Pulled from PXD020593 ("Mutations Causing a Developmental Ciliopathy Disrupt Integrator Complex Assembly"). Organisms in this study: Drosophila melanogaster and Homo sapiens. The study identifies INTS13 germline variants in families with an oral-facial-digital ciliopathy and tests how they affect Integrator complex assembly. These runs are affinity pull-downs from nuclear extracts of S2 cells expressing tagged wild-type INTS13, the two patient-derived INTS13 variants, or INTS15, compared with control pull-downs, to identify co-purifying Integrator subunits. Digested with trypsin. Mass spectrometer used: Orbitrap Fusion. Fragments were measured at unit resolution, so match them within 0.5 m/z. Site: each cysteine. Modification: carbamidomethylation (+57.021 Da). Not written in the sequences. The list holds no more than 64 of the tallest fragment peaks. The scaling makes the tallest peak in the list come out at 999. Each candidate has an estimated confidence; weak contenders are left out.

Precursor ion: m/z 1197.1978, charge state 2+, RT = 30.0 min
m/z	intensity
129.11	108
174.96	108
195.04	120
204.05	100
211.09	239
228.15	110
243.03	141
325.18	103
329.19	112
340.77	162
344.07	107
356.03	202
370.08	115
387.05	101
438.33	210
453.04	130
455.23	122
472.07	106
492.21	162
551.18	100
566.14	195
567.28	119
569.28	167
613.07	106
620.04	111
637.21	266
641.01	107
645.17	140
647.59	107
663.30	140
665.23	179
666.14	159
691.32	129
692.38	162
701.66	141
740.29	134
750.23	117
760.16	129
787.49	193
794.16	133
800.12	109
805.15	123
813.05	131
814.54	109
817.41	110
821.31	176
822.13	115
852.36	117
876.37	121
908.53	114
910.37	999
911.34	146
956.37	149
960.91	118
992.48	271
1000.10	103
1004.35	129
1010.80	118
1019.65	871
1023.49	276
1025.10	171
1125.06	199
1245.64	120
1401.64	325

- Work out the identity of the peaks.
  174.96 (y(1)), 645.17 (y(5)), 910.37 (y(8)), 1023.49 (y(9)), 1401.64 (y(13)), 1019.65 (y(19)^2+), 243.03 (b(2)), 356.03 (b(3)), 453.04 (b(4)), 566.14 (b(5)), 665.23 (b(6)), 992.48 (b(9)), 637.21 (a(6)), 911.34 (y(8) iso1)

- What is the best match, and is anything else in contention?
  EILPLVQQAPPLALPPANDKIR
P(correct): 99%
Not ruled out: none found

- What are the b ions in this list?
  b2, b3, b4, b5, b6 and b9.

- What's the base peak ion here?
  That's y(8) at m/z 910.37, in other words the last 8 residues (PPANDKIR), charge 1+.